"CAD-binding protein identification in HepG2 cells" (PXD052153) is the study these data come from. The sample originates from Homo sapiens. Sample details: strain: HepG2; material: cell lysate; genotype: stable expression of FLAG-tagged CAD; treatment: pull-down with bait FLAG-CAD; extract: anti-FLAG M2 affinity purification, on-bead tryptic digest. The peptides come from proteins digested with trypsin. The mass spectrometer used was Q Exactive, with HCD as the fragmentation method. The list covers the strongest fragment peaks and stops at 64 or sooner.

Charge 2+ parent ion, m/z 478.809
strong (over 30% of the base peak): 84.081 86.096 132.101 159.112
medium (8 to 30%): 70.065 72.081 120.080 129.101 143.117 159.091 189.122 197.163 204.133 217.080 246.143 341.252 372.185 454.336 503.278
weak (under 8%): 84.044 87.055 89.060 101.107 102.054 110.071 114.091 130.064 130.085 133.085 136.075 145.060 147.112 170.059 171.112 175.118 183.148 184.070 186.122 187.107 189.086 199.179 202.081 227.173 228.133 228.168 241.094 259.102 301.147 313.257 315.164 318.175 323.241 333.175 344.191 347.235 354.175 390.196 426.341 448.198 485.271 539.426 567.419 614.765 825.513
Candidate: KVLILGSGGL
Confidence in the match: 0.99
Modified residues: none; Elemental formula: C44H81N11O12; Calculated monoisotopic mass: 955.6066 Da; Cleavages seen: 8 of 9; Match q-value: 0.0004; Specificity: one end was not made by the enzyme
Annotation: imm(V) (72.081); imm(K-NH3) (84.081); imm(L/I) (86.096); a(1) (101.107); y(1)-H2O (114.091); y(1) (132.101); int(GS) (145.060); y(2)-H2O (171.112); int(GSG-H2O) (184.070); y(2) (189.122); int(LI-CO) (199.179); int(GSG) (202.081); int(LI) (227.173); y(3)-H2O (228.133); b(2) (228.168); y(3) (246.143); int(GSGG) (259.102); a(3) (313.257); y(4)-H2O (315.164); b(3)-H2O (323.241); y(4) (333.175); b(3) (341.252); b(7)-H2O^2 (347.235); y(5)-H2O (372.185); y(5) (390.196); a(4) (426.341); b(4) (454.336); y(6)-H2O (485.271); y(6) (503.278); a(5) (539.426); b(5) (567.419); b(9) (825.513)